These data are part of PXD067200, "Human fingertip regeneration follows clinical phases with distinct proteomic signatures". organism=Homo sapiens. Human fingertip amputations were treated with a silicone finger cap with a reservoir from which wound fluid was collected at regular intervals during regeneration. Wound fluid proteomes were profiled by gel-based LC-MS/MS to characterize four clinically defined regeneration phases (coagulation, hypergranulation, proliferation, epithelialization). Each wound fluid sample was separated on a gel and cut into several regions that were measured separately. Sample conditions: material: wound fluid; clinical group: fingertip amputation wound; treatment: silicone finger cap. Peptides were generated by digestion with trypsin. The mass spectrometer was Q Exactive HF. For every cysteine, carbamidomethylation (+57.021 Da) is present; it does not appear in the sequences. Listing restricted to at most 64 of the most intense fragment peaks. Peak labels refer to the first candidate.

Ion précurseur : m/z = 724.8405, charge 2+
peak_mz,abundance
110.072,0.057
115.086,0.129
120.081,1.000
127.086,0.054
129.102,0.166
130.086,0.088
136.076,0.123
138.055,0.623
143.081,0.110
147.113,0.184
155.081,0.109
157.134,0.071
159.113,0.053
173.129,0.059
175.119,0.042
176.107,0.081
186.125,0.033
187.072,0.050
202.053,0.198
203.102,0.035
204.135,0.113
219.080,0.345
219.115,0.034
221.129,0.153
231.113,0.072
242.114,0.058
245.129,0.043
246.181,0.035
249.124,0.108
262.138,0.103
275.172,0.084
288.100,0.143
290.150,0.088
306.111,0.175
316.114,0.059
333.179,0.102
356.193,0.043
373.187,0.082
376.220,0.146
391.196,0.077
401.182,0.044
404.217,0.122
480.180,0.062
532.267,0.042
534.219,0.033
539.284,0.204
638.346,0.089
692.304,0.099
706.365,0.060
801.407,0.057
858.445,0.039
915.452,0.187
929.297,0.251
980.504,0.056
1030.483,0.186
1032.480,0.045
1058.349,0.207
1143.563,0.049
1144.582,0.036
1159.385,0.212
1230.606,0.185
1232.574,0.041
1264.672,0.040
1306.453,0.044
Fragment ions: y1-H2O+ = 129.102; y1-NH3+ = 130.086; imm(Y) = 136.076; y1+ = 147.113; b2-CH4SO+ = 155.081; y2-H2O+ = 186.125; y2+ = 204.135; b2+ = 219.080; b3-CH4SO+ = 242.114; y3+ = 275.172; b3-H2O+ = 288.100; b3+ = 306.111; y4+ = 376.220; b4-H2O+ = 401.182; b5+ = 534.219; y5+ = 539.284; y6+ = 638.346; y7+ = 801.407; y8+ = 858.445; y9+ = 915.452; y10+ = 1030.483; y11+ = 1143.563; y12+ = 1230.606
Best candidate: AM(ox)SLDGGYVYTAGK
Match probability: 99%
Mods: oxidation on M2
Elemental formula: C63H97N15O22S
Monoisotopic mass: 1447.6653 Da
Share of listed intensity explained: 37%
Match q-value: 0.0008
From protein: Lactotransferrin (LTF, P02788)
Taxon: Homo sapiens
Measured neutral mass: 1447.666 Da
Cleavage: one end was not made by the enzyme